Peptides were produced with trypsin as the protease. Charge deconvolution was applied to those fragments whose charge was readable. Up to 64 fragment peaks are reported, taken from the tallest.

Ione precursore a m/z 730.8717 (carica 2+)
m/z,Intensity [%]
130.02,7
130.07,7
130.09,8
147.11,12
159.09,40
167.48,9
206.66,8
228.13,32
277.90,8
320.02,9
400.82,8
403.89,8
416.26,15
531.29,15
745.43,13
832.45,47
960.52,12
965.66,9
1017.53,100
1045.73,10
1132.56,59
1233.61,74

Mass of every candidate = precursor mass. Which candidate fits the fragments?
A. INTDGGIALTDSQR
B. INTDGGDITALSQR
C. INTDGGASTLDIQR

Selected: C, INTDGGASTLDIQR. b and y ions matched to peaks: 5 for A, 5 for B and 9 for C.

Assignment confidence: secure
Annotated peaks:
* 416.26 = y3 +IQR
* 531.29 = y4 +D
* 745.43 = y6 +TL
* 832.45 = y7 +S
* 960.52 = y9 +GA
* 1017.53 = y10 +G
* 1132.56 = y11 +D
* 1233.61 = y12 +T
* 228.13 = b2 +IN